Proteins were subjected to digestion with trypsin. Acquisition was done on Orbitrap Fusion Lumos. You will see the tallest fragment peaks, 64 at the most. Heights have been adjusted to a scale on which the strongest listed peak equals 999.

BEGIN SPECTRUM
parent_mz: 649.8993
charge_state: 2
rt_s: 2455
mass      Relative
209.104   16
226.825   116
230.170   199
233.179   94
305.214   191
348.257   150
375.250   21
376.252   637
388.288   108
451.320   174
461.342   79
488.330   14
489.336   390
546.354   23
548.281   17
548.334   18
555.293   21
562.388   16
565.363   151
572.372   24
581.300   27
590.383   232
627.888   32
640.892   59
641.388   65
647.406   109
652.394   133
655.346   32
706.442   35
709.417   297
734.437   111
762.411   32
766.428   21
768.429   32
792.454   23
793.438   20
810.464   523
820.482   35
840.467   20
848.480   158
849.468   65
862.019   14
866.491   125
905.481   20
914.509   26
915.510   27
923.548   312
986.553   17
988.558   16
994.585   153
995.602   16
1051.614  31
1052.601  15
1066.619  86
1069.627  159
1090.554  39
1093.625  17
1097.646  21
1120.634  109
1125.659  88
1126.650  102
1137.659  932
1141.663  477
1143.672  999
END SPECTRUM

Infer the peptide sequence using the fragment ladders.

The precursor's neutral mass is 1297.784 Da, given m/z 649.8993 and charge 2+.

y series read C-terminus first; origin at water plus a proton (19.018):
y1 451.320: +432.302 = K(+304.21)
y2 565.363: +114.043 = N
y3 652.394: +87.031 = S
y4 709.417: +57.023 = G
y5 810.464: +101.047 = T
y6 923.548: +113.084 = L/I
Step from the last y ion to MH+: 375.24 = A with the terminal +304.21

The b-ion series, read from the N-terminus, with a start of 1.007 (one proton):
b1 376.252: +375.245 = A with the terminal +304.21
b2 489.336: +113.084 = L/I
b3 590.383: +101.047 = T
b4 647.406: +57.023 = G
b5 734.437: +87.031 = S
b6 848.480: +114.043 = N
Last b ion to whole peptide (MH+, less water): 432.30 = K(+304.21)

It matches (+304.21)-AITGSNK(+304.21), which is 1297.785 Da by calculation. The ladders do not distinguish L from I.

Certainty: very strong
Peak annotations:
| m/z | ion |
|---|---|
| 305.214 | intact tag |
| 348.257 | a1 |
| 376.252 | b1 |
| 451.320 | y1 |
| 461.342 | a2 |
| 489.336 | b2 |
| 548.334 | y2-NH3 |
| 562.388 | a3 |
| 565.363 | y2 |
| 572.372 | b3-H2O |
| 590.383 | b3 |
| 640.892 | prec-H2O^2+ |
| 641.388 | prec-NH3^2+ |
| 647.406 | b4 |
| 652.394 | y3 |
| 706.442 | a5 |
| 709.417 | y4 |
| 734.437 | b5 |
| 792.454 | y5-H2O |
| 793.438 | y5-NH3 |
| 810.464 | y5 |
| 820.482 | a6 |
| 848.480 | b6 |
| 923.548 | y6 |